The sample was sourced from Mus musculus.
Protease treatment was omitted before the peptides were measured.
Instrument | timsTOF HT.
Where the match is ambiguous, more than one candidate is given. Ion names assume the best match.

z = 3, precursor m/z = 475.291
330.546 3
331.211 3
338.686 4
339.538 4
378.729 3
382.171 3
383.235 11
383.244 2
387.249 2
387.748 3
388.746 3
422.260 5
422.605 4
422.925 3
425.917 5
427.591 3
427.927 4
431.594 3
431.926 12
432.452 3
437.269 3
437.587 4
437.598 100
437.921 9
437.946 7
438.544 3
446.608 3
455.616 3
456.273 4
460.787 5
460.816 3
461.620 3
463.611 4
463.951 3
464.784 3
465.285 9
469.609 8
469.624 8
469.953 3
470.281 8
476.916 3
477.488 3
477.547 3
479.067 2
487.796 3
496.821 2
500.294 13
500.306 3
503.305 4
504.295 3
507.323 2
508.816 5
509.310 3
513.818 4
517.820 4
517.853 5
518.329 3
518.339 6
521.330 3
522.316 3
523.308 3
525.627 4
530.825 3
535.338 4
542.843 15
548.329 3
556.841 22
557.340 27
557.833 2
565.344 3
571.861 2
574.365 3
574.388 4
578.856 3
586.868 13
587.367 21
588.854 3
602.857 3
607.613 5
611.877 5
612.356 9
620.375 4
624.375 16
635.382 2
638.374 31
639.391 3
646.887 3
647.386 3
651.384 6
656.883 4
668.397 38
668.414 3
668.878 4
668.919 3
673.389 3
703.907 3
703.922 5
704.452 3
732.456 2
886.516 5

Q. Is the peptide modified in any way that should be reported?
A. No, there is none to report.

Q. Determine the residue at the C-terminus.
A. That is leucine or isoleucine (L/I).

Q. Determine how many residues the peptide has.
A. Its length is 11 residues.

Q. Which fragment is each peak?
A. 378.729 b6-NH3 2+; 387.249 b6 2+; 460.787 y7 2+; 469.609 parent-NH3 3+; 500.294 b8-NH3 2+; 504.295 b4; 508.816 b8 2+; 556.841 b9-NH3 2+; 557.340 b9-NH3 2+ isotope; 565.344 b9 2+; 586.868 y9-NH3 2+; 638.374 b10-NH3 2+; 646.887 b10 2+; 647.386 b10 2+ isotope; 651.384 y5; 668.397 y10-NH3 2+

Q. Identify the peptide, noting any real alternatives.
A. AYRLLRSRLYL
Assignment confidence: 90%
Other contenders: none found

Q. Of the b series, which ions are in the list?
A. b4, b6, b8, b9 and b10.

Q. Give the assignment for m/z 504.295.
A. m/z 504.295, ion b4, the first 4 residues (AYRL), charge 1+.

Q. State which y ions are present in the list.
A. y5 and y7.

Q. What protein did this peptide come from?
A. Microsomal glutathione S-transferase 1 (Mgst1, Q91VS7), residues 145 to 155.